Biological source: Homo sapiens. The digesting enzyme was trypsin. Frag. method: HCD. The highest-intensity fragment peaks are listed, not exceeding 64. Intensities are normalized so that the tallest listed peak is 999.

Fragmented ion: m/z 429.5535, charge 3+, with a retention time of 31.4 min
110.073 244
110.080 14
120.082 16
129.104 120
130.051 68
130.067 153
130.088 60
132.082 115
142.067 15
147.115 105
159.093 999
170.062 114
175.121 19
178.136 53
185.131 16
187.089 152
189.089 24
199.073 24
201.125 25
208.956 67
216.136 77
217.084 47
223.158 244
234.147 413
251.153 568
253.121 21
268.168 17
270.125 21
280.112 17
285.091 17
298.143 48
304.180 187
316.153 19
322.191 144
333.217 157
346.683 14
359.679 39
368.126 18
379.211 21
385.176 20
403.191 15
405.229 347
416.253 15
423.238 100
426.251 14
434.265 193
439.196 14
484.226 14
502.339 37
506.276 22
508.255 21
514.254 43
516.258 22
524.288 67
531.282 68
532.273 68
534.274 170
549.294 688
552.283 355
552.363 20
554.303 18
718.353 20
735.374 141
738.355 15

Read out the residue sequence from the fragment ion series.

Precursor: m/z 429.5535; charge: 3+; neutral mass: 1285.639 Da.

y fragments, read from the C-terminus, starting with one water and one proton (19.018):
y1 147.115: +128.097 = K
y2 234.147: +87.032 = S
y3 333.217: +99.070 = V
y4 434.265: +101.048 = T
y5 549.294: +115.029 = perhaps D
y6 735.374: +186.080 = W
Intact peptide (MH+) less the final y ion: 551.27 = a stretch that the mass alone does not identify

b ladder (N-terminus first), start = proton (1.007):
b2 251.153: +250.146 = a gap that could be H + L/I
b3 322.191: +71.038 = A
b4 423.238: +101.047 = T
b5 552.283: +129.045 = E

Sequence with mass gaps: <gap 250.146>ATEW<gap 115.029>TVSK.

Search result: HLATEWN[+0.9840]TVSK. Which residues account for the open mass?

HL accounts for the 250.146 gap (calc. 250.143).
N[+0.9840] accounts for the 115.029 gap (calc. 115.027).
Whole peptide: calculated 1285.630 Da, measured 1285.639.

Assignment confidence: very high, 99%
Ion assignments: Imm-H 110.073 | y1-H2O 129.104 | y1-NH3 130.088 | y1 147.115 | Imm-W 159.093 | int. LA 185.131 | int. N[+0.9840]T-CO 189.089 | int. N[+0.9840]T-H2O 199.073 | int. TV 201.125 | y2-H2O 216.136 | int. N[+0.9840]T 217.084 | a2 223.158 | y2 234.147 | b2 251.153 | int. N[+0.9840]TV-H2O 298.143 | b3-H2O 304.180 | int. N[+0.9840]TV 316.153 | b3 322.191 | y3 333.217 | y6-NH3++ 359.679 | b4-H2O 405.229 | y4-H2O 416.253 | b4 423.238 | y4 434.265 | a5 524.288 | y5-H2O 531.282 | b5-H2O 534.274 | y5 549.294 | b5 552.283 | y6-NH3 718.353 | y6 735.374